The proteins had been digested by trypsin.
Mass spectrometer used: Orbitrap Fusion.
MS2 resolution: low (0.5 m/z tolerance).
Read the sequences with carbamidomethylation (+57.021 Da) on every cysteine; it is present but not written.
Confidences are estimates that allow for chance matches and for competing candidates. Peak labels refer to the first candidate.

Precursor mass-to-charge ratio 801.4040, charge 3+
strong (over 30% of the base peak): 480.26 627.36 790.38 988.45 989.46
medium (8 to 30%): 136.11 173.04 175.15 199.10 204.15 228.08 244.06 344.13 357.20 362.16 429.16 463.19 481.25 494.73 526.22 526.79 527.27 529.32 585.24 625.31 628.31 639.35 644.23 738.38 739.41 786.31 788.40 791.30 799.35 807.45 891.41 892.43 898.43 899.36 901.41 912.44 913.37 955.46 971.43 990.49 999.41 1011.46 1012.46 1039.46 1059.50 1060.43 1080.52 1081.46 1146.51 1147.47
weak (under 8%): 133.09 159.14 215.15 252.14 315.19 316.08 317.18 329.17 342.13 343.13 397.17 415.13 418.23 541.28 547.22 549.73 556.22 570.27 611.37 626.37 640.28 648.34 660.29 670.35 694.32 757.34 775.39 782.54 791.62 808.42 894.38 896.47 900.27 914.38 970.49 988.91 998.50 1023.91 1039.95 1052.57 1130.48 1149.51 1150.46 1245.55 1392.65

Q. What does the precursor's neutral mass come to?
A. 2401.190 Da, found by subtracting 1.00728 from the m/z and multiplying the difference by 3.

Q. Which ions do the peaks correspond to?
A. 136.11 immonium Y, 159.14 immonium W, 175.15 y1, 463.19 y4-NH3, 480.26 y4, 481.25 y4+i, 494.73 y8^2, 625.31 b5, 626.37 b5+i, 627.36 y5, 628.31 y5+i, 738.38 b6, 790.38 y6, 791.30 y6+i, 891.41 y7, 892.43 y7+i, 898.43 b7, 899.36 b7+i, 970.49 y8-H2O, 971.43 y8-NH3, 988.45 y8, 1011.46 b8, 1012.46 b8+i, 1059.50 y9, 1060.43 y9+i, 1080.52 b9-H2O, 1081.46 b9-H2O+i, 1146.51 y10

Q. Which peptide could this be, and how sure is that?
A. VPLWEICLSSASAPTYFPAHR
Posterior probability: 99%
Next best: none close

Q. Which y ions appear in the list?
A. y1, y4, y5, y6, y7, y8, y9 and y10.

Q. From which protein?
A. Patatin (Tery_1796, Q114L9), residues 159 to 179.

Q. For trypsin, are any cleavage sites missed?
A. Missed cleavages: none.